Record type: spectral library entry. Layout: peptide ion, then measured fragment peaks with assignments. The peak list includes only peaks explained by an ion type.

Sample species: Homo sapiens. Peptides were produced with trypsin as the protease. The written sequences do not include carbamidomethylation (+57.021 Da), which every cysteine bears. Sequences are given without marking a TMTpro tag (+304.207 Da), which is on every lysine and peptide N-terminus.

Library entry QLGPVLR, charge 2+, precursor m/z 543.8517
> 112.087  9 = imm(R-17)
> 155.081  9 = internal-GP
> 158.092  19 = y1-17
> 169.134  27 = internal-PV-28
> 175.119  100 = y1
> 197.128  16 = internal-PV
> 213.160  2 = internal-VL
> 254.150  16 = internal-GPV
> 268.165  4 = internal-LGP
> 271.176  23 = y5(2+)
> 288.203  8 = y2
> 305.215  7 = intact tag
> 310.212  6 = internal-PVL
> 367.234  12 = internal-LGPV
> 370.244  2 = y3-17
> 405.278  9 = a1
> 433.273  35 = b1
> 467.297  14 = y4-17
> 484.324  9 = y4
> 518.361  3 = a2
> 524.319  17 = y5-17
> 541.345  15 = y5
> 546.357  18 = b2
> 603.378  61 = b3
> 637.403  7 = y6-17
> 654.429  13 = y6
> 700.431  4 = b4
> 771.505  11 = a5
> 799.499  14 = b5
Estimated probability: 98%

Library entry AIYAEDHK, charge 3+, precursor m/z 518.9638
> 102.055  16 = imm(E)
> 110.072  100 = imm(H)
> 136.076  54 = imm(Y)
> 173.092  3 = internal-AE-28
> 201.087  5 = internal-AE
> 207.113  4 = internal-YA-28
> 225.098  9 = internal-DH-28
> 235.108  5 = internal-YA
> 253.093  12 = internal-DH
> 305.214  30 = intact tag
> 316.114  2 = internal-AED
> 343.201  3 = y3-18(2+)
> 348.192  2 = internal-IYA
> 348.257  12 = a1
> 364.126  3 = internal-EDH-18
> 376.252  63 = b1
> 382.136  3 = internal-EDH
> 451.320  65 = y1
> 453.173  2 = internal-AEDH
> 461.341  9 = a2
> 479.176  2 = internal-YAED
> 489.336  66 = b2
> 570.368  5 = y2-18
> 588.379  52 = y2
> 624.405  6 = a3
> 652.399  40 = b3
> 685.397  2 = y3-18
> 695.439  3 = a4
> 703.406  15 = y3
> 723.436  16 = b4
> 814.439  6 = y4-18
> 824.486  1 = a5
> 832.448  4 = y4
> 852.478  6 = b5
> 885.474  3 = y5-18
> 903.487  9 = y5
> 967.507  16 = b6
> 1048.537  2 = y6-18
> 1066.549  8 = y6
> 1104.566  2 = b7
> 1179.629  2 = y7
Estimated probability: 99%